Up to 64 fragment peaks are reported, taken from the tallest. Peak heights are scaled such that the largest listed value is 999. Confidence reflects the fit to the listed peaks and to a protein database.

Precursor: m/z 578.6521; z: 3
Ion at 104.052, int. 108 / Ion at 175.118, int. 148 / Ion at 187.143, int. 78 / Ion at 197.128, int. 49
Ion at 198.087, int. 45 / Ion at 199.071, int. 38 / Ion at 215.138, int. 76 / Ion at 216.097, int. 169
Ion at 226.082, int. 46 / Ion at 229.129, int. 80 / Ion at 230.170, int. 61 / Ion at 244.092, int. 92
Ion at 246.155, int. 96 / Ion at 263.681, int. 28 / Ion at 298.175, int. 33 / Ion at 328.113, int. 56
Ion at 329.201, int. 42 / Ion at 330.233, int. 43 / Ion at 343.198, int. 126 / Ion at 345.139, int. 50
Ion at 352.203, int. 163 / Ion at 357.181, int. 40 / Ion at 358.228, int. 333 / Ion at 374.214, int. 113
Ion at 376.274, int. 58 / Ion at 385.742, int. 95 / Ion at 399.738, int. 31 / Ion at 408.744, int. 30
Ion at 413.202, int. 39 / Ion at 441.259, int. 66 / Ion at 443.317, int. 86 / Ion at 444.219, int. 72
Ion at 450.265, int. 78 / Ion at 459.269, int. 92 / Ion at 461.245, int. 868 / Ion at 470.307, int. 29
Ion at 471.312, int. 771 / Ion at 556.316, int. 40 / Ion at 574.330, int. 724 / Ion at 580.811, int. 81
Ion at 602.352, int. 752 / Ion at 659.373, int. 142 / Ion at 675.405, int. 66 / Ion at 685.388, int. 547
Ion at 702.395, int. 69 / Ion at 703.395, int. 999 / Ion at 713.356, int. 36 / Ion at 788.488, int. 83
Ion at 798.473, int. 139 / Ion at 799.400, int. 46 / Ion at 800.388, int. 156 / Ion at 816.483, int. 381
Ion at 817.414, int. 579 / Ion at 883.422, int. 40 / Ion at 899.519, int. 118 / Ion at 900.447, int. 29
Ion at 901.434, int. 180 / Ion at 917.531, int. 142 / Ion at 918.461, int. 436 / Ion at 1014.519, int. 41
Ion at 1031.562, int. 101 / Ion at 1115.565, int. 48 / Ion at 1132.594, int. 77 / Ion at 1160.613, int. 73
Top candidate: [TMT6plex]-QLMTLTNELSQAR
Match confidence: high, 99%
Alternative assignments: none
Modifications: a TMT 6/10/11-plex tag on the N-terminus
Intensity explained: 86%
Cleavages seen: 11 of 12
Protein: FERM domain-containing protein (EZR, A0ABI7YBG6)
Location: 530-542
Taxon: Felis catus
Neutral mass: 1732.934 Da
Peaks accounted for:
| m/z | ion |
|---|---|
| 104.052 | imm M |
| 175.118 | y1 |
| 187.143 | int. TL-CO |
| 197.128 | int. TL-H2O |
| 198.087 | int. TN-H2O |
| 215.138 | int. TL |
| 216.097 | int. TN |
| 226.082 | int. NE-H2O |
| 229.129 | y2-NH3 |
| 230.170 | cleaved tag |
| 244.092 | int. NE |
| 246.155 | y2 |
| 330.233 | a1 |
| 345.139 | int. TNE |
| 358.228 | b1 |
| 374.214 | y3 |
| 443.317 | a2 |
| 444.219 | y4-NH3 |
| 461.245 | y4 |
| 471.312 | b2 |
| 556.316 | y5-H2O |
| 574.330 | y5 |
| 602.352 | b3 |
| 675.405 | a4 |
| 685.388 | b4-H2O |
| 703.395 | b4 |
| 788.488 | a5 |
| 798.473 | b5-H2O |
| 799.400 | y7-H2O |
| 800.388 | y7-NH3 |
| 816.483 | b5 |
| 817.414 | y7 |
| 899.519 | b6-H2O |
| 900.447 | y8-H2O |
| 901.434 | y8-NH3 |
| 917.531 | b6 |
| 918.461 | y8 |
| 1014.519 | y9-NH3 |
| 1115.565 | y10-NH3 |
| 1132.594 | y10 |
| 1160.613 | b8 |

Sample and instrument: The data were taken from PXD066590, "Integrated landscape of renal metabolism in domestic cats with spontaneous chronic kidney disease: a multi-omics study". Sample organism: Felis catus. Sample conditions: material: kidney cortex. Peptides were generated by digestion with trypsin. Tandem mass spectra were obtained on Orbitrap Fusion Lumos.